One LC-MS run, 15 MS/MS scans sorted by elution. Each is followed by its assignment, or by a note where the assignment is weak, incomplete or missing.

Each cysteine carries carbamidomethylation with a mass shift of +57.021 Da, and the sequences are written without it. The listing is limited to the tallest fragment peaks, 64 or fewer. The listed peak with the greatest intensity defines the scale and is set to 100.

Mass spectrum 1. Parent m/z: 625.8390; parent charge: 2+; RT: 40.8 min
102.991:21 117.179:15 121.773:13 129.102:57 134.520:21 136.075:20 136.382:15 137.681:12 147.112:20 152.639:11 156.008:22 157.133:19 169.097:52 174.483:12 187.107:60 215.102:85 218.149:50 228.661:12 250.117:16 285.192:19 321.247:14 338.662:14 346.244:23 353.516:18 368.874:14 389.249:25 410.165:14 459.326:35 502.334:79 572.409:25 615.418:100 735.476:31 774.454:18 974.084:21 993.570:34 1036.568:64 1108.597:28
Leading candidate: VDSGNYILK(carb)AK
Probability: 0.75
Could also be: other - 0.25
Fragment annotation: y5 at 615.42, b2 at 215.10, y4 at 502.33, y9 at 1036.57, a2 at 187.11, y1-H2O at 129.10, y2 at 218.15, y3 at 389.25, imm. Y at 136.08, y1 at 147.11, internal LK(carb) at 285.19

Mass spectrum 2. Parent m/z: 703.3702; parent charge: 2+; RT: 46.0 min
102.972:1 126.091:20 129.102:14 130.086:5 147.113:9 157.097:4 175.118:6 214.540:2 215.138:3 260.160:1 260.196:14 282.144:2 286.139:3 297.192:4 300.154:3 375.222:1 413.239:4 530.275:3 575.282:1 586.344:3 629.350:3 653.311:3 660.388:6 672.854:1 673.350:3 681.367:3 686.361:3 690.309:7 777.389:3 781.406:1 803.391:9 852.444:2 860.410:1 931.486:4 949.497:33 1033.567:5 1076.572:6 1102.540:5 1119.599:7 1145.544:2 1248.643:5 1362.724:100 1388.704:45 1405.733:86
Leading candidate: ITDQYRPK(carb)WR
Probability: 0.30
Could also be: other - 0.70
Fragment annotation: p at 1405.73, y1 at 175.12, y7 at 1076.57, y6-NH3 at 931.49, y4 at 629.35, b6 at 777.39, y7-NH3(2+) at 530.28, b2 at 215.14

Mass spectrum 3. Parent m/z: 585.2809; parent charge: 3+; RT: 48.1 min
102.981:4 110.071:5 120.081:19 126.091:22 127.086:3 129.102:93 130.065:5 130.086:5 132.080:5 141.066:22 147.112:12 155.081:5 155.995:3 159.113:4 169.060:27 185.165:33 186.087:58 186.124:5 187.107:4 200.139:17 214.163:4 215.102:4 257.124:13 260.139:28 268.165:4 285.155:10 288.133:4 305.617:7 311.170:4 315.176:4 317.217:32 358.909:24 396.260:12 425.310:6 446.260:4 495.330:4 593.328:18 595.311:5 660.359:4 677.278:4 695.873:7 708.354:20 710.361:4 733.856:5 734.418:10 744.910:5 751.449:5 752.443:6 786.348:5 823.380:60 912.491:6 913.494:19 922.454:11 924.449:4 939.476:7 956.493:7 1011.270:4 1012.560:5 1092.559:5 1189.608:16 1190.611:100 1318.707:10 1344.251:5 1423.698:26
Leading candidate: TWSVVSHK(ac)CSGTSFK via the M+1 peak
Probability: 0.35
Could also be: other - 0.65
Fragment annotation: y1-H2O at 129.10, a2 at 260.14, imm. K(ac)-NH3 at 126.09, imm. F at 120.08, y1 at 147.11, y7 at 786.35, y1-NH3 at 130.09, imm. H at 110.07, b2 at 288.13

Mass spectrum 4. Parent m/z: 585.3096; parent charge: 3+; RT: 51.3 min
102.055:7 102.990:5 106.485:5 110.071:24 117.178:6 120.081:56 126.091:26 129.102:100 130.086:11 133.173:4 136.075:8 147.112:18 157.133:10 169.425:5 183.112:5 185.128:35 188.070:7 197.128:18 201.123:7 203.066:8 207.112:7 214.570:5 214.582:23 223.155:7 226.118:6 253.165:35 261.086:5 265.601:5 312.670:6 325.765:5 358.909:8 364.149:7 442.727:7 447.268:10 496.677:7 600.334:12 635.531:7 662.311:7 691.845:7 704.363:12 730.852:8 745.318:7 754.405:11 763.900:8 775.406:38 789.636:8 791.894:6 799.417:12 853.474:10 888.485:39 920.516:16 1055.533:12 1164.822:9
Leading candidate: IAEYAFK(ac)LAQESGRK via the M+1 peak
Probability: 0.85
Could also be: other - 0.15
Backbone bonds with an ion: 6 of 14
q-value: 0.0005
Protein match: Isocitrate dehydrogenase [NAD] subunit gamma 1, mitochondrial (Idh3g, P70404)
Protein positions: 200-214
Order taken from the database: I1-A2, E3-K7, Q10-E11, S12-R14
Fragment annotation: y1-H2O at 129.10, imm. F at 120.08, y8 at 888.49, y7 at 775.41, b2 at 185.13, imm. K(ac)-NH3 at 126.09, y1 at 147.11, y6 at 704.36, y1-NH3 at 130.09, a2 at 157.13, y4 at 447.27, imm. Y at 136.08, internal AEY at 364.15, imm. E at 102.06

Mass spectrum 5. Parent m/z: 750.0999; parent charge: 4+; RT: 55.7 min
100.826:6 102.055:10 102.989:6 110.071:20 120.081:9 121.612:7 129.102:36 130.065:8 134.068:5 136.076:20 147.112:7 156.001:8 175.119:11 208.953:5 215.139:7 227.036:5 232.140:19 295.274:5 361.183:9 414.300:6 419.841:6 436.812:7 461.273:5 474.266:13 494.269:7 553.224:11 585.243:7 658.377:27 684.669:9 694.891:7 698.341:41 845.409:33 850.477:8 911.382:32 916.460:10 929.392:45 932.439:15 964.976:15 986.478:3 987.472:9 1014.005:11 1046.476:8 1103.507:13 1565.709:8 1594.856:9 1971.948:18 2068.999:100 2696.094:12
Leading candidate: TSCHVSWAPPENDGGSQVTHYIVEK(carb)R
Probability: 0.25
Could also be: other - 0.75
Fragment annotation: y18 at 2069.00, b8 at 929.39, b8-H2O at 911.38, imm. H at 110.07, imm. Y at 136.08, y17 at 1971.95, internal PPEND at 553.22, y1 at 175.12, imm. E at 102.06, y6 at 850.48, y7(2+) at 494.27, b5 at 585.24, y17(2+) at 986.48

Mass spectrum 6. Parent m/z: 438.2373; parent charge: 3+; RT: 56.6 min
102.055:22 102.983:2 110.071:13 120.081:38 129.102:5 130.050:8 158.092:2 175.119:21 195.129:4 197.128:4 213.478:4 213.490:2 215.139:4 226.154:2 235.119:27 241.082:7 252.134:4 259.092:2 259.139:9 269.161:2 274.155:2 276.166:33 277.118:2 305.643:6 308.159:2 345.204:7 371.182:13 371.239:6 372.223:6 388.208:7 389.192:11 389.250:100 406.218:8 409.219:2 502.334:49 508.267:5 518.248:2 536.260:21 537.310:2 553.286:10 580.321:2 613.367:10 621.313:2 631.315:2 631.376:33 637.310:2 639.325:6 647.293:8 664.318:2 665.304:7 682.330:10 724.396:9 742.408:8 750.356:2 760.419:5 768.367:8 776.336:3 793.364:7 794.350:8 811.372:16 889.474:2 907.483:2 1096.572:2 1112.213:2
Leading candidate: HPK(carb)FEEILTR
Probability: 0.90
Backbone bonds with an ion: 8 of 9
Protein match: Creatine kinase M-type (Ckm, P07310)
Protein positions: 305-314
Order taken from the database: H1-P2
Fragment annotation: y3 at 389.25, y4 at 502.33, imm. F at 120.08, y2 at 276.17, y5 at 631.38, b2 at 235.12, imm. E at 102.06, y1 at 175.12, b4-NH3 at 536.26, b6 at 811.37, imm. H at 110.07, b3-NH3 at 389.19, y5-H2O at 613.37, b5 at 682.33, b4 at 553.29, y2-NH3 at 259.14, b6-NH3 at 794.35, b3 at 406.22, y6-H2O at 742.41, b5-NH3 at 665.30, b6-H2O at 793.36, internal EE-H2O at 241.08, b3-H2O at 388.21, y3-NH3 at 372.22, y3-H2O at 371.24, y6 at 760.42, y3(2+) at 195.13, internal LT-H2O at 197.13, internal LT at 215.14, internal PK(carb) at 269.16, b5-H2O at 664.32, y7 at 907.48, y7-H2O at 889.47, y1-NH3 at 158.09, internal FE at 277.12, internal EE at 259.09

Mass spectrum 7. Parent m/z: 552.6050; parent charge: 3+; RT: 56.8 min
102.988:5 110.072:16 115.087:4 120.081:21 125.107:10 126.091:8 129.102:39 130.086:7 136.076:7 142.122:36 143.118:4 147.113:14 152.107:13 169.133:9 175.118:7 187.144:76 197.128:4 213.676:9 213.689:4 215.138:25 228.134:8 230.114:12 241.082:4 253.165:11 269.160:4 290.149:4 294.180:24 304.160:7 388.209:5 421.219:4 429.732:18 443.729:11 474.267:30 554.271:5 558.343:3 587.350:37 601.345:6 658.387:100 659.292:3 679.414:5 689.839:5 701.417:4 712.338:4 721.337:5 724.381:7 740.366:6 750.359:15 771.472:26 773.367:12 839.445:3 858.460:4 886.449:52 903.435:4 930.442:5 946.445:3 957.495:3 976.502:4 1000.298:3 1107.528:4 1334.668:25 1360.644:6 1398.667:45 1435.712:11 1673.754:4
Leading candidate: LTGAVMHYGN(deam)M(ox)K(ac)FK
Probability: 0.15
Could also be: LTGAVM(ox)HYGNMK(ac)FK via the M+1 peak - 0.10; other - 0.75
Fragment annotation for the leading candidate: a2 at 187.14, y1-H2O at 129.10, b2 at 215.14, y2 at 294.18, imm. F at 120.08, imm. H at 110.07, y1 at 147.11, internal TGA at 230.11, internal GAV at 228.13, imm. K(ac)-NH3 at 126.09, y1-NH3 at 130.09, imm. Y at 136.08, b9 at 930.44, y12(2+) at 721.34, imm. K(ac) at 143.12, b2-H2O at 197.13, y7 at 946.45

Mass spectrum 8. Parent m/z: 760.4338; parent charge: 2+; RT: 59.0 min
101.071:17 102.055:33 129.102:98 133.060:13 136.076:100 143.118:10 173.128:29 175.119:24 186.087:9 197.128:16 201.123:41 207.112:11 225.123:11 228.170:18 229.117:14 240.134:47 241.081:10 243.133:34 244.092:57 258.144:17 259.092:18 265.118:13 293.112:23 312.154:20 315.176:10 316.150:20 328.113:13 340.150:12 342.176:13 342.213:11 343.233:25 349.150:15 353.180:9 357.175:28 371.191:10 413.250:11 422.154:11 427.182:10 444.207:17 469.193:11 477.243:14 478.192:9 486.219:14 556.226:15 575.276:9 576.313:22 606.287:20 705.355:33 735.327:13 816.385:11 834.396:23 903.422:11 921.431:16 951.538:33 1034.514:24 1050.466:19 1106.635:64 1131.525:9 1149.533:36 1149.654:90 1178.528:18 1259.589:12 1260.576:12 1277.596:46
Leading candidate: VTGIPTPVVK(carb)FYR
Probability: 0.40
Could also be: other - 0.60
Fragment annotation: imm. Y at 136.08, b3-H2O at 240.13, b2 at 201.12, y7 at 951.54, a2 at 173.13, y1 at 175.12, b3 at 258.14

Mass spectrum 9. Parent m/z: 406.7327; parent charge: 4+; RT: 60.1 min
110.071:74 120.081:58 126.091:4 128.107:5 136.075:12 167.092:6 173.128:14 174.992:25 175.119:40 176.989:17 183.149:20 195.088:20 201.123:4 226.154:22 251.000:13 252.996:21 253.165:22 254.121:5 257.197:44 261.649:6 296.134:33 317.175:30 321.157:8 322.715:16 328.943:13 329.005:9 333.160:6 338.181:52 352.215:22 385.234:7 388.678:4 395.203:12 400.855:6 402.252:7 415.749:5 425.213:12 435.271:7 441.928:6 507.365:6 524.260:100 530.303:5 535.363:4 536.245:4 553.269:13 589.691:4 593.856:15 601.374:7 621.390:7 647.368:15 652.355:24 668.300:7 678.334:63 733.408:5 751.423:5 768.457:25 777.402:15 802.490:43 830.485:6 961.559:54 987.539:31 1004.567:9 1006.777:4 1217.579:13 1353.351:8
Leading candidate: VTGHPK(ac)PIVKWYR via the M+1 peak
Probability: 0.99
Backbone bonds with an ion: 8 of 12
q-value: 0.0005
Protein match: Titin (Ttn, A2ASS6)
Protein positions: 32740-32752
Order taken from the database: V1-T2, G3-H4, P5-K6, P7-I8
Fragment annotation: y3 at 524.26, imm. H at 110.07, y7 at 961.56, y2 at 338.18, y1 at 175.12, internal TGH at 296.13, y4 at 652.36, a2 at 173.13, b4 at 395.20, imm. Y at 136.08, y2-NH3 at 321.16, y5 at 751.42, y3-NH3(2+) at 254.12, imm. K(ac)-NH3 at 126.09, b2 at 201.12

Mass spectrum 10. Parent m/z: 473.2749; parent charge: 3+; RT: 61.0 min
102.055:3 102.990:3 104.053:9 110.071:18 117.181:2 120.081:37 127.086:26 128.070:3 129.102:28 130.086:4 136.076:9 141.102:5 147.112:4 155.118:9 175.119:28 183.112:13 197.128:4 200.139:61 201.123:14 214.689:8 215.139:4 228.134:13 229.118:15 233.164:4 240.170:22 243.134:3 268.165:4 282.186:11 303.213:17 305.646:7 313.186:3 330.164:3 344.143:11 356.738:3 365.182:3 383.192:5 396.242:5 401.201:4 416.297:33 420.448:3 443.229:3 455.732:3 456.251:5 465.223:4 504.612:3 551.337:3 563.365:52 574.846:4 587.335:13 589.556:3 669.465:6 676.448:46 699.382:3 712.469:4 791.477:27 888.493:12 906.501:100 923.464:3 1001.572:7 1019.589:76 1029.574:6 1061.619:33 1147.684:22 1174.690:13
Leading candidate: NLK(ac)LDDLFLKR via the M+1 peak
Probability: 0.65
Could also be: N(deam)LK(ac)LDDLFLKR - 0.20
Protein match: Leucine-rich PPR motif-containing protein, mitochondrial (Lrpprc, Q6PB66)
Protein positions: 1346-1356
Fragment annotation for the leading candidate: y7 at 906.50, y8 at 1019.59, a2 at 200.14, y4 at 563.37, y5 at 676.45, imm. F at 120.08, y3 at 416.30, y1 at 175.12, y6 at 791.48, y2 at 303.21, internal LD at 229.12, internal LD-CO at 201.12, b2 at 228.13, y7-H2O at 888.49, y4(2+) at 282.19, internal LDD at 344.14, y8-H2O at 1001.57, y6(2+) at 396.24

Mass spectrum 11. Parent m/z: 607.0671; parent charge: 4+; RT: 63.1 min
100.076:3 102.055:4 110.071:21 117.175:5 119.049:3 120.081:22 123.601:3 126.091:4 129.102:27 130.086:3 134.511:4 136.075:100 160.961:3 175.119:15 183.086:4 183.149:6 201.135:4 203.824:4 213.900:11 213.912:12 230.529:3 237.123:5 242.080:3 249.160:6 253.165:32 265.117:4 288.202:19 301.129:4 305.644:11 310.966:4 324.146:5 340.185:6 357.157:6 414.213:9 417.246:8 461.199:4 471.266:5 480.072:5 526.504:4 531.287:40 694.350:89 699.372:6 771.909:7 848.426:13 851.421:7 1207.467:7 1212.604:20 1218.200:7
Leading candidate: IYHTSIKPLEQSYK(ac)YNELR via the M+1 peak
Probability: 0.90
Backbone bonds with an ion: 7 of 18
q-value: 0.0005
Protein match: Sarcalumenin (Srl, Q7TQ48)
Protein positions: 62-80
Order taken from the database: I1-H3, T4-S12, Y13-K14
Fragment annotation: imm. Y at 136.08, y5 at 694.35, y4 at 531.29, imm. H at 110.07, y2 at 288.20, y1 at 175.12, b3 at 414.21, y3 at 417.25, a2 at 249.16, b12(2+) at 699.37, internal PLE at 340.19, imm. E at 102.06, internal YH at 301.13, imm. K(ac)-NH3 at 126.09

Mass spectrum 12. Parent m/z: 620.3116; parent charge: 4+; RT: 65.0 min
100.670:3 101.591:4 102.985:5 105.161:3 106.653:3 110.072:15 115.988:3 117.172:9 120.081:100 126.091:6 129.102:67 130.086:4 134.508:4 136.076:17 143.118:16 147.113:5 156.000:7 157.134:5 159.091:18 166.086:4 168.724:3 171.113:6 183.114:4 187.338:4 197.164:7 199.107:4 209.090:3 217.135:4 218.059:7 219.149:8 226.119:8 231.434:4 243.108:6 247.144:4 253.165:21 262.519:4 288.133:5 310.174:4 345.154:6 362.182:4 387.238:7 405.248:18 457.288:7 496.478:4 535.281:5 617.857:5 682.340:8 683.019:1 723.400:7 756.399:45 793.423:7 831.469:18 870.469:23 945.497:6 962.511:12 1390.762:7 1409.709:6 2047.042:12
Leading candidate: GGAGFPTGLK(ac)WSFMNKPSDGRPK via the M+1 peak
Probability: 0.80
Could also be: GGAGFPTGLKWSFMNK(ac)PSDGRPK via the M+1 peak - 0.10
Protein match: NADH dehydrogenase [ubiquinone] flavoprotein 1, mitochondrial (Ndufv1, Q91YT0)
Protein positions: 89-111
Fragment annotation for the leading candidate: imm. F at 120.08, y1-H2O at 129.10, y7 at 756.40, imm. W at 159.09, imm. K(ac) at 143.12, y12(2+) at 682.34, y4 at 457.29, b4 at 243.11, imm. K(ac)-NH3 at 126.09, y1 at 147.11, y1-NH3 at 130.09

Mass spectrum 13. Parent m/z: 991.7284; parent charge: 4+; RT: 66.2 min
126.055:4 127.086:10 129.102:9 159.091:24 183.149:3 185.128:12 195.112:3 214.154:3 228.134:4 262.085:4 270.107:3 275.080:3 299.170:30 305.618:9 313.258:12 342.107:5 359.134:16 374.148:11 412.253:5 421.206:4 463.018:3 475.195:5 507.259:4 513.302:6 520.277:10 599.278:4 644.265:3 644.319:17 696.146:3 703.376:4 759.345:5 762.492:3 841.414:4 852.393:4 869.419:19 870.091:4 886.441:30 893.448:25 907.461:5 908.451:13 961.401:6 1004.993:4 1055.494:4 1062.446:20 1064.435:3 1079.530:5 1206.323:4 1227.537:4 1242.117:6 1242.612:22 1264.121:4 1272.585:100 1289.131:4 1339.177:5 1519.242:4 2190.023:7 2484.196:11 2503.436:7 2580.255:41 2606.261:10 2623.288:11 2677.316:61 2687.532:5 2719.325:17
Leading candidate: ALNLTCNVWGDPPPEVSWLKNEK(ac)PLTSDDHCSLK via the M+1 peak
Probability: 0.60
Could also be: ALNLTCNVWGDPPPEVSWLK(ac)NEKPLTSDDHCSLK via the M+1 peak - 0.30; other - 0.10
Protein match: Myomesin-1 (Myom1, Q62234)
Protein positions: 1571-1604
Fragment annotation for the leading candidate: y11 at 1272.59, b3 at 299.17, b8 at 886.44, imm. W at 159.09, y9 at 1062.45, b8-NH3 at 869.42, y5 at 644.32, y23 at 2719.33, internal WGD at 359.13, b2 at 185.13, internal CNV at 374.15, internal PPPEV at 520.28, y1-H2O at 129.10, y8 at 961.40, b5 at 513.30, y6 at 759.35, internal TCNV at 475.20, b4 at 412.25, b9-NH3 at 1055.49, y4 at 507.26, internal PPPE at 421.21, internal LN at 228.13, internal PEVSW at 599.28, internal TC at 262.09, b11-NH3 at 1227.54, internal CN at 275.08, internal GDP at 270.11, internal PP at 195.11

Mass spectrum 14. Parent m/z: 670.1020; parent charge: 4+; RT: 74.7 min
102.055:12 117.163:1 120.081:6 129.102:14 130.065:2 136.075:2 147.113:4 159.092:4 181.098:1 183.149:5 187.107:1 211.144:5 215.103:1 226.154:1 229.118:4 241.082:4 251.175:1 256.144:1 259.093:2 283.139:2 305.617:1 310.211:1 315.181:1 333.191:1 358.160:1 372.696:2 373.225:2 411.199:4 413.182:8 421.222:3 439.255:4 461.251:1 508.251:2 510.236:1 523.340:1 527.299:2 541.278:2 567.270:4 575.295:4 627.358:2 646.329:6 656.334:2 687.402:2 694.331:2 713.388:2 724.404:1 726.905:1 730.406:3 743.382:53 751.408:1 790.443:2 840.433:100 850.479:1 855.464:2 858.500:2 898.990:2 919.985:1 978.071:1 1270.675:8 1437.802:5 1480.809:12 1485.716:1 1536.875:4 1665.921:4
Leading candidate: KMLK(carb)WKPWEPLVEEPPANQWK
Probability: 0.80
Could also be: KMLKWK(carb)PWEPLVEEPPANQWK - 0.05; other - 0.15
Protein match: NADH dehydrogenase [ubiquinone] 1 alpha subcomplex subunit 5 (Ndufa5, Q9CPP6)
Protein positions: 93-113
Fragment annotation for the leading candidate: y7 at 840.43, y6 at 743.38, y1-H2O at 129.10, b11 at 1480.81, imm. E at 102.06, internal PWE at 413.18, b9 at 1270.68, y5 at 646.33, internal PL at 211.14, internal PL-CO at 183.15, internal PANQ at 411.20, internal VE at 229.12, internal EPLV at 439.26, internal EE-H2O at 241.08, y1 at 147.11, y4 at 575.30, imm. W at 159.09, b5 at 730.41, b12(2+) at 790.44, internal KPWE at 541.28, internal PPANQW at 694.33, internal PAN at 283.14, internal EE at 259.09, internal PPANQ at 508.25, b6 at 858.50, b12(3+) at 527.30, b3 at 373.23, y2 at 333.19, internal PLV at 310.21, internal VEE at 358.16, y3 at 461.25, internal KP at 226.15, y2-H2O at 315.18, internal PWEP at 510.24

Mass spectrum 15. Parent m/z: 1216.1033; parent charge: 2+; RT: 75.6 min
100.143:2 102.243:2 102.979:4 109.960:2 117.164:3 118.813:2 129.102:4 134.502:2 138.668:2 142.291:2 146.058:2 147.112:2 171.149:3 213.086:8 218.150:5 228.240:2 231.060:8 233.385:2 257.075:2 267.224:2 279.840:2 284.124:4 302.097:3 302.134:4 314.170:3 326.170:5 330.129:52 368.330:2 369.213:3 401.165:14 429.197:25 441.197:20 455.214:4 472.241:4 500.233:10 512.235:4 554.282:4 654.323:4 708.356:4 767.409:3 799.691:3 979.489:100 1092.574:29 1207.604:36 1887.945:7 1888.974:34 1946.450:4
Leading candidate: DDVVAPDLDLK(ac)DLPDLCYLAK via the M+1 peak
Probability: 0.99
Backbone bonds with an ion: 11 of 20
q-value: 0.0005
Protein match: Titin (Ttn, A2ASS6)
Protein positions: 21764-21784
Order taken from the database: P6-K11, P14-D15, C17-L19
Fragment annotation: y8 at 979.49, b3 at 330.13, y10 at 1207.60, y9 at 1092.57, b4 at 429.20, internal PDLD at 441.20, b5 at 500.23, b2 at 231.06, internal PD at 213.09, internal PDL at 326.17, y2 at 218.15, a3 at 302.13, internal PDLDL at 554.28, a5 at 472.24, y5 at 654.32, y1-H2O at 129.10, internal APD at 284.12, y6 at 767.41, internal DVV at 314.17, y1 at 147.11

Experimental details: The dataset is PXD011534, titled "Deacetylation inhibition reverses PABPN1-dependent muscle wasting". Sample organism: Mus musculus. The study asks how reduced PABPN1 levels cause muscle wasting by comparing proteome and acetylome of mouse muscles expressing shRNA against PABPN1 with control muscles. Acetylated peptides were enriched with anti-acetyl-lysine beads and analysed alongside total proteomes. Sample conditions: genotype: PABPN1 knockdown (shRNA); extract: acetyl-lysine peptide enrichment. Digestion protease: trypsin. Tandem mass spectra were obtained on Q Exactive.